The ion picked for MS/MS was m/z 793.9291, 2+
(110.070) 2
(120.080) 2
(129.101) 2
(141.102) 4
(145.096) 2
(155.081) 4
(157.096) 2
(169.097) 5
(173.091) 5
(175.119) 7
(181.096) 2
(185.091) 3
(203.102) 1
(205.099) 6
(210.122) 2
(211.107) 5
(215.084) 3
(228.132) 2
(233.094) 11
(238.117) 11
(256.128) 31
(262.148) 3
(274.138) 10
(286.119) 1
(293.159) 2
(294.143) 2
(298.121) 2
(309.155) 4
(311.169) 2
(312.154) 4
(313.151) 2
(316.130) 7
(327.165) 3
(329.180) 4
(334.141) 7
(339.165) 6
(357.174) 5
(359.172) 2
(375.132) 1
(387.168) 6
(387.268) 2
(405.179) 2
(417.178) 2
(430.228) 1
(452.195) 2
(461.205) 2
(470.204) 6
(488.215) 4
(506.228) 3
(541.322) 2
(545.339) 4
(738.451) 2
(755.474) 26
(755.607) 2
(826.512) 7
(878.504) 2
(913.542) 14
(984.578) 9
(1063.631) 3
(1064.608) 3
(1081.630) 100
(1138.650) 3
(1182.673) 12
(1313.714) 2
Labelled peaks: y(1) = 175.119; y(3) = 387.268; y(5) = 545.339; y(7) = 755.474; y(8) = 826.512; y(9) = 913.542; y(10) = 984.578; y(11) = 1081.630; y(11)²⁺ = 541.322; y(12) = 1182.673; y(13) = 1313.714; b(2) = 173.091; b(3) = 274.138; b(4) = 405.179; b(5) = 506.228; y(7)-NH3 = 738.451; y(11)-H2O = 1063.631; y(11)-NH3 = 1064.608; b(2)-H2O = 155.081; b(3)-H2O = 256.128; b(4)-H2O = 387.168; b(5)-H2O = 488.215; a(2) = 145.096; PA-CO internal = 141.102; PA internal = 169.097; TT-H2O internal = 185.091; TT internal = 203.102; TM-CO internal = 205.099; TM-H2O internal = 215.084; TM internal = 233.094; TTM-H2O internal = 316.130; PASA internal = 327.165; TTM internal = 334.141; TPAS internal = 357.174
Best match: ATTMTPASAPIGTLVR
Estimated probability: 99%
Chemical formula: C68H119N19O22S
Theoretical neutral mass: 1585.8498 Da
Precursor mass error: -3.9 ppm
Share of listed intensity explained: 79%
Backbone bonds with an ion: 11 of 15
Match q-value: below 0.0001
Measured neutral mass: 1585.844 Da
Order not fixed by the main ion series: A1-T2, P10-I11, G12-T13, L14-V15

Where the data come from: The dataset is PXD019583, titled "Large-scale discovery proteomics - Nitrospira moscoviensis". The sample was prepared from Nitrospira moscoviensis. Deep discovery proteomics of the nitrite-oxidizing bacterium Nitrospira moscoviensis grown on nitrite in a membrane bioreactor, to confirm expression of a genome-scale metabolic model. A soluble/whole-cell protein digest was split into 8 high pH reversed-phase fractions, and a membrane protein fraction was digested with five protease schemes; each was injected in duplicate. Proteolysis was carried out with trypsin. Instrument = Q Exactive.